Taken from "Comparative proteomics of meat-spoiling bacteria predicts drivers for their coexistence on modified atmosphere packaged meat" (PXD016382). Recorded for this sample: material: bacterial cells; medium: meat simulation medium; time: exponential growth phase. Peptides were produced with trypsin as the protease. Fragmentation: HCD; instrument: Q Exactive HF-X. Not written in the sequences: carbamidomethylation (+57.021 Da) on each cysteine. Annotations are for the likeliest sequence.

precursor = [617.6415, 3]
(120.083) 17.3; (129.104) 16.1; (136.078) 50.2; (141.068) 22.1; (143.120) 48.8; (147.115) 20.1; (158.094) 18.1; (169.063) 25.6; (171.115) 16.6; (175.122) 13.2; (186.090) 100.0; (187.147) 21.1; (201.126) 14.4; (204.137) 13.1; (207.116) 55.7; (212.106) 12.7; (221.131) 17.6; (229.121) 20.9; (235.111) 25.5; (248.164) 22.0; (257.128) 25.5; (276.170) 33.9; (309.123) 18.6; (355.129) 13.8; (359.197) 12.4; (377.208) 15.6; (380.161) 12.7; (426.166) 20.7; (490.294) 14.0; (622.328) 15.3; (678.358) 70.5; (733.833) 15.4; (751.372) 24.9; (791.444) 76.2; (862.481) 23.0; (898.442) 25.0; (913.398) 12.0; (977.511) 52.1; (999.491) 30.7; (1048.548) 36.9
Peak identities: 175.122 y1; 276.170 y2; 913.398 y7; 733.833 y12^2+; 171.115 b2; 158.094 y1-NH3; 143.120 a2; 136.078 immonium Y
Assignment: GITIN(deam)TSHIEYETDTR (confidence 50%)
Neutral mass: 1849.903 Da